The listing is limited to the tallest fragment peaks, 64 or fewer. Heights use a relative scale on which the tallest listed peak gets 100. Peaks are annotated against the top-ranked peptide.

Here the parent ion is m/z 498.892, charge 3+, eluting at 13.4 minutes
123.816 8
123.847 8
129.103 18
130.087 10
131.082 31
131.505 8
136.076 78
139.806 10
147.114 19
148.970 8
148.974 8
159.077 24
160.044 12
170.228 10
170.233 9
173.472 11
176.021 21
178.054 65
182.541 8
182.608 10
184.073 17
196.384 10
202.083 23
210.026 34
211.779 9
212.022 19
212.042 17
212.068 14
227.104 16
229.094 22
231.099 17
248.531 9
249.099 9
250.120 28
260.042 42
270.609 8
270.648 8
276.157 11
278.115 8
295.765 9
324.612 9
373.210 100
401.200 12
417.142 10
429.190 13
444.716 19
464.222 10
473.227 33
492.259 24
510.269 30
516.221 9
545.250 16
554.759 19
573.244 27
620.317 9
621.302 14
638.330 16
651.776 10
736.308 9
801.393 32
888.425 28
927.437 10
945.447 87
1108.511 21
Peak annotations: 147.114 is y1 | 276.157 is y2 | 373.210 is y3 | 510.269 is y4 | 638.330 is y5 | 801.393 is y6 | 401.200 is y6 2+ | 888.425 is y7 | 444.716 is y7 2+ | 945.447 is y8 | 473.227 is y8 2+ | 1108.511 is y9 | 554.759 is y9 2+ | 159.077 is b2 | 129.103 is y1-H2O | 130.087 is y1-NH3 | 492.259 is y4-H2O | 620.317 is y5-H2O | 621.302 is y5-NH3 | 927.437 is y8-H2O | 464.222 is y8-H2O 2+ | 131.082 is a2 | 184.073 is internal SN-H2O | 202.083 is internal SN | 227.104 is internal PE | 229.094 is internal NN | 250.120 is internal NY-CO | 278.115 is internal NY | 429.190 is internal YQH | 516.221 is internal SYQH | 136.076 is immonium Y
Best match: ASNNYGSYQHPEK, 99%
Molecular formula: C64H91N19O23
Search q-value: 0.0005
Protein: dTDP-glucose 4,6-dehydratase (Rmlb, Q1Q3G8)
Protein positions: 177-189
Taxon: Kuenenia stuttgartiensis

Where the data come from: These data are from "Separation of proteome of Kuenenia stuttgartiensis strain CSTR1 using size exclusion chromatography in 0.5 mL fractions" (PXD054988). In terms of species, the sample is from Candidatus Kuenenia stuttgartensis. The sample: run type: fraction series; strain: CSTR1; material: cell extract; extract: size exclusion fraction F17 (0.5 mL); fraction: F17. The peptides result from digestion with trypsin. Recorded with HCD fragmentation (instrument: Orbitrap Fusion).